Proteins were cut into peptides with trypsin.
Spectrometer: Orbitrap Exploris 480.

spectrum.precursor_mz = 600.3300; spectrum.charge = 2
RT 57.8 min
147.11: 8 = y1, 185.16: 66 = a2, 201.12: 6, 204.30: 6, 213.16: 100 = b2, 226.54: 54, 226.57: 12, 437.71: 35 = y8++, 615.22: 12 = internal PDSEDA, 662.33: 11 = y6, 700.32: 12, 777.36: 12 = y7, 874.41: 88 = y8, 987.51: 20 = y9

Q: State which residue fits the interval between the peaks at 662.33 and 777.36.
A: The difference is 115.03, which corresponds to aspartate (D), residue mass 115.03.

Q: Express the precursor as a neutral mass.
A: M = (m/z − 1.00728) × 2 = 1198.645 Da.

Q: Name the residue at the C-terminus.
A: The residue is lysine (K).

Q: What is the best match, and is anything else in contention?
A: IVIPDSEDALK (0.99)

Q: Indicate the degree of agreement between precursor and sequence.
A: The theoretical value, m/z 600.3295, yields a relative error of +0.8 ppm.

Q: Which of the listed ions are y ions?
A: y1, y6, y7, y8 and y9.

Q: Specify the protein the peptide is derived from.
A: Membrane protein (JM64_07620, A0A172T4E5, Fervidobacterium pennivorans), residues 345 to 355; it is shared, with other genes numbering 1.